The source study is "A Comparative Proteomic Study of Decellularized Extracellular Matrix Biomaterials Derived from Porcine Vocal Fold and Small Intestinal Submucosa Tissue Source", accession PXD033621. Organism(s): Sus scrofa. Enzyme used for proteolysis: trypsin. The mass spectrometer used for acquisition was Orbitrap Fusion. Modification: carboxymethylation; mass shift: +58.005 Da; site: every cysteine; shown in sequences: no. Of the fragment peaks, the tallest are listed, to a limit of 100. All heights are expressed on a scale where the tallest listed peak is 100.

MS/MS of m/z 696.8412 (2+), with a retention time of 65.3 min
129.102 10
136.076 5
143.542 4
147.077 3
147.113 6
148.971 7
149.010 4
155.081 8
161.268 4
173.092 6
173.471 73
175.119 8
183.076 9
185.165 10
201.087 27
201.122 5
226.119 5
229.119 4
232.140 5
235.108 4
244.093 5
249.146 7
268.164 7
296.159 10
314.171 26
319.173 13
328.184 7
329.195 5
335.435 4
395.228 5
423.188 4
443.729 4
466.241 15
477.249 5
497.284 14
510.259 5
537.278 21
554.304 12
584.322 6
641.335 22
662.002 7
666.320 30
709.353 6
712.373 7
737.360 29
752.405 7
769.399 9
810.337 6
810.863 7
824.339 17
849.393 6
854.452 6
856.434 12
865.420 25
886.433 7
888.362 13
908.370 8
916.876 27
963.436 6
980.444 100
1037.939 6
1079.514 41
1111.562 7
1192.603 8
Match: EALVDQAEAFSGR (confidence 0.99)
Formula: C59H93N17O22
Explained intensity: 50%
Bonds covered: 11 of 12
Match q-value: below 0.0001
Observed mass: 1391.668 Da
Residues whose order the peaks leave open: E1-A2
Assigned peaks: 173.09 = a2, 175.12 = y1, 183.08 = b2-18, 201.09 = b2, 232.14 = y2, 235.11 = internal FS, 244.09 = internal DQ, 296.16 = b3-18, 314.17 = b3, 319.17 = y3, 395.23 = b4-18, 466.24 = y4, 510.26 = b5-18, 537.28 = y5, 666.32 = y6, 709.35 = b7-18, 737.36 = y7, 865.42 = y8, 980.44 = y9, 1079.51 = y10, 1192.60 = y11